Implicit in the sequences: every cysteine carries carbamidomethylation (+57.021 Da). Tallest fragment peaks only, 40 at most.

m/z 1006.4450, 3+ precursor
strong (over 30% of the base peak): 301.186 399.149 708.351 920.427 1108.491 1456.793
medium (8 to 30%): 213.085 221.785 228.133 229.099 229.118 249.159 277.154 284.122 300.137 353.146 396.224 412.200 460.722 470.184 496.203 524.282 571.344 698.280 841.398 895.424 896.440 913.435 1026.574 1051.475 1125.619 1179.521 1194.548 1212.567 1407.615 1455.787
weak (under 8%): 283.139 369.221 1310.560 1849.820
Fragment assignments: internal DP 213.085; internal PM 229.099; b4 283.139; internal PAD 284.122; internal PMA 300.137; internal PGAGI 396.224; internal PADD 399.149; y7^2 412.200; y8^2 460.722; internal PADDP 496.203; b7 524.282; y6 708.351; b12-H2O 895.424; b12 913.435; y8 920.427; y9 1051.475; y10 1108.491; y11 1179.521; b15-H2O 1194.548; b15 1212.567; y12 1310.560; y13 1407.615
Top hit: AGPGAGISSGGTPMAPADDPMAGMPDMSALMR
Certainty: strong, 90%
Modifications: none | Formula: C123H201N35O43S5 | Calculated mass: 3016.3221 Da | Matched intensity: 64% | Bonds covered: 12 of 31 | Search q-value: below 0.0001 | Taxon: Nitrospira moscoviensis | Stretches of unproven order: A1-G4, A5-I7, S8-T12, P13-A15, P16-D19, M27-R32

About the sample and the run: The specimen is from Nitrospira moscoviensis. Conditions of this sample: run type: fraction series; strain: M-1; genome: NZ_CP011801.1; material: cells; medium: NOB mineral salts medium with nitrite; setting: membrane bioreactor, steady state; extract: soluble protein fraction, high pH reversed-phase fractionated; fraction: high pH fraction 6. Enzyme: trypsin. Measured on Q Exactive.